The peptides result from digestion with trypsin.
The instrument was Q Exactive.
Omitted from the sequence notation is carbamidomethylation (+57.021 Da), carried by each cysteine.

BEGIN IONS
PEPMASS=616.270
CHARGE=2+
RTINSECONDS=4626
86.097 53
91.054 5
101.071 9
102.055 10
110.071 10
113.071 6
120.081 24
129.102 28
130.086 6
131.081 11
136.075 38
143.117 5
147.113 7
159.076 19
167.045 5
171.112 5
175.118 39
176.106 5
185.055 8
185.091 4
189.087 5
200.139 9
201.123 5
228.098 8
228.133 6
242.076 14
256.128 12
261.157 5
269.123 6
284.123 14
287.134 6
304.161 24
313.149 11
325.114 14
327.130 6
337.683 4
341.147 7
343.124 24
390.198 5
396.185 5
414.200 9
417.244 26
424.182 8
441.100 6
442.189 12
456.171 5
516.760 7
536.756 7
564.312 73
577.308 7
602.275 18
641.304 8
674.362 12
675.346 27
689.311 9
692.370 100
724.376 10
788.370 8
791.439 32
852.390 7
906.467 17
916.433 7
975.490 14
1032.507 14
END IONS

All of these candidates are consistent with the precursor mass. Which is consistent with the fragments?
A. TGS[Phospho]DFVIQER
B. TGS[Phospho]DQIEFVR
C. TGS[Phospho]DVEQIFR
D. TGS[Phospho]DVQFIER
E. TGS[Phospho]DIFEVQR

It's D: TGS[Phospho]DVQFIER. b and y ions matched: 6 for A, 5 for B, 6 for C, 9 for D and 5 for E.

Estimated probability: 99%
Identified fragments:
imm. L/I 86.097
imm. Q 101.071
imm. E 102.055
imm. F 120.081
a2 131.081
b2 159.076
y1 175.118
int(VQ-CO) 200.139
b3-H3PO4 228.098
int(VQ) 228.133
int(FI) 261.157
y2-NH3 287.134
y2 304.161
y5-H2O++ 337.683
b4-H3PO4 343.124
y3 417.244
b4 441.100
b5-H3PO4 442.189
y9-H3PO4++ 516.760
y4 564.312
y5-H2O 674.362
y5-NH3 675.346
y5 692.370
y6 791.439
y7 906.467
y8-H3PO4 975.490
y9-H3PO4 1032.507